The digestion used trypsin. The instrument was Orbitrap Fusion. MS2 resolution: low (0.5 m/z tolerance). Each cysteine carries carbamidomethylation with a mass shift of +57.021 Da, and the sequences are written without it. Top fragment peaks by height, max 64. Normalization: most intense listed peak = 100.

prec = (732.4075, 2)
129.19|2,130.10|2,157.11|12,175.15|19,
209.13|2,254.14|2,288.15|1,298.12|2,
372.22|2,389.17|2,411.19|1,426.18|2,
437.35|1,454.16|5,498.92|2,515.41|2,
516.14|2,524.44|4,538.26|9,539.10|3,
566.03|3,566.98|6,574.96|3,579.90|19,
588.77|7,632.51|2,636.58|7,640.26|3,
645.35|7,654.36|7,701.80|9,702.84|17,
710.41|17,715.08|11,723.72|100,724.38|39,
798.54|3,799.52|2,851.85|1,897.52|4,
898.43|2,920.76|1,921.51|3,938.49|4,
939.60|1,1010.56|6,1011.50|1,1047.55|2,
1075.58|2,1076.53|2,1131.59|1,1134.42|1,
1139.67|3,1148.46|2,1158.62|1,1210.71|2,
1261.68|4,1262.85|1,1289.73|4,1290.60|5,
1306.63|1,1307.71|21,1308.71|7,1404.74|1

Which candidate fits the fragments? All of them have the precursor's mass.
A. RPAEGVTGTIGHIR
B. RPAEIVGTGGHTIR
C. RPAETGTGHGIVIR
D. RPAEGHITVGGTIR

RPAEIVGTGGHTIR, candidate B. Matched ions (b and y): 12 for A, 21 for B, 13 for C and 15 for D.

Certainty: confident
Matched peaks:
m/z 723.72: p-H2O 2+
m/z 1307.71: y13
m/z 579.90: b12-H2O 2+
m/z 175.15: y1
m/z 157.11: y1-H2O
m/z 538.26: b11 2+
m/z 1308.71: y13 isotope
m/z 588.77: b12 2+
m/z 654.36: y13 2+
m/z 1010.56: y10
m/z 454.16: b4
m/z 1290.60: y13-NH3
m/z 1261.68: a13
m/z 897.52: y9
m/z 938.49: b10
m/z 798.54: y8
m/z 1139.67: y11
m/z 640.26: y6
m/z 921.51: b10-NH3
m/z 372.22: y3-NH3
m/z 1075.58: b11
m/z 389.17: y3
m/z 898.43: y9 isotope
m/z 799.52: y8 isotope
m/z 254.14: b2
m/z 1076.53: b11 isotope
m/z 1158.62: b12-H2O
m/z 939.60: b10 isotope
m/z 1011.50: y10 isotope